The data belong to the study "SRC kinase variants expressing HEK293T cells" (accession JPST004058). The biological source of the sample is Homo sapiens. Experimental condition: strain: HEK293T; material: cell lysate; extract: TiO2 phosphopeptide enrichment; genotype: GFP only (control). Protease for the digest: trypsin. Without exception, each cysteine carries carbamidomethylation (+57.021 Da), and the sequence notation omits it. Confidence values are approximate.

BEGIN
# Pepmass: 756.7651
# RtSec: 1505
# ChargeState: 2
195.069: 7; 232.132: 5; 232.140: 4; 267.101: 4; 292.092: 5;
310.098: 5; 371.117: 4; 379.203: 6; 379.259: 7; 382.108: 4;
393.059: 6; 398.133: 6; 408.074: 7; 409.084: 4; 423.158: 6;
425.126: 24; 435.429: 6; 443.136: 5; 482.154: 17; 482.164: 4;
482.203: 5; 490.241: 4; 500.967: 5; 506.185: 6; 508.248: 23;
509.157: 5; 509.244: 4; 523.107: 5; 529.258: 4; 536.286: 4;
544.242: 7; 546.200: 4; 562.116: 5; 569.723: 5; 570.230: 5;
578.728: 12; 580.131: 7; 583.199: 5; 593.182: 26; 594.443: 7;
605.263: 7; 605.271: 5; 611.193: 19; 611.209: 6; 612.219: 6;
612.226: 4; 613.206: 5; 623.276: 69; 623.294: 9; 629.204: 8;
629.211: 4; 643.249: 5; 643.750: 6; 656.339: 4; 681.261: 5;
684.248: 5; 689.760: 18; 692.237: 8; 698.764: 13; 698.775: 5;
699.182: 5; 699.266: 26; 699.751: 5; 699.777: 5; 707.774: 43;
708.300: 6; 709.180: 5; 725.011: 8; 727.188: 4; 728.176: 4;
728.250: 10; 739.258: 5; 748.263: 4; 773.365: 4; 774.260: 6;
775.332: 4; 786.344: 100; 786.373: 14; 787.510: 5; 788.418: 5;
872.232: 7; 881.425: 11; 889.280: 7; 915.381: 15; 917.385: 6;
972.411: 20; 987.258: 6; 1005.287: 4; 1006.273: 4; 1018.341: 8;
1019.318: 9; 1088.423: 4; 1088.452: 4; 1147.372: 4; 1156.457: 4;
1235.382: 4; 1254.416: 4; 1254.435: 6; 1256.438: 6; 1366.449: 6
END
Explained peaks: [(232.140, "y2 +GR"), (379.203, "y3 +F"), (508.248, "y4 +E"), (623.276, "y5 +D"), (786.344, "y6 +Y"), (915.381, "y7 +E"), (972.411, "y8 +G"), (1254.435, "y10 +S[+79.9663]D"), (692.237, "y11²⁺ +E"), (727.188, "b6"), (1005.287, "b8 +YD"), (490.241, "y4-H2O"), (605.271, "y5-H2O"), (1156.457, "y10-H3PO4"), (578.728, "y10-H3PO4²⁺"), (1366.449, "y11-NH3"), (643.249, "y11-H3PO4²⁺"), (408.074, "b3-H2O"), (443.136, "b4-H3PO4"), (523.107, "b4-H2O"), (580.131, "b5-H2O"), (629.204, "b6-H3PO4"), (709.180, "b6-H2O"), (872.232, "b7-H2O"), (987.258, "b8-H2O"), (699.182, "a6"), (707.774, "precursor-H3PO4²⁺"), (748.263, "precursor-NH3²⁺"), (643.750, "y11-H3PO4²⁺ M+1")]
Peptide: EES[+79.9663]DGEYDEFGR, confident
Mods: phosphorylation on S3
Chemical formula: C59H82N15O30P
Calculated monoisotopic mass: 1511.5090 Da
Precursor mass error: +4.4 ppm
Protein: Zinc finger Ran-binding domain-containing protein 2 (ZRANB2, O95218)
Protein positions: 118-129
Species: Homo sapiens
Precursor neutral mass: 1511.516 Da
Order taken from the database: S3-D4, G11-R12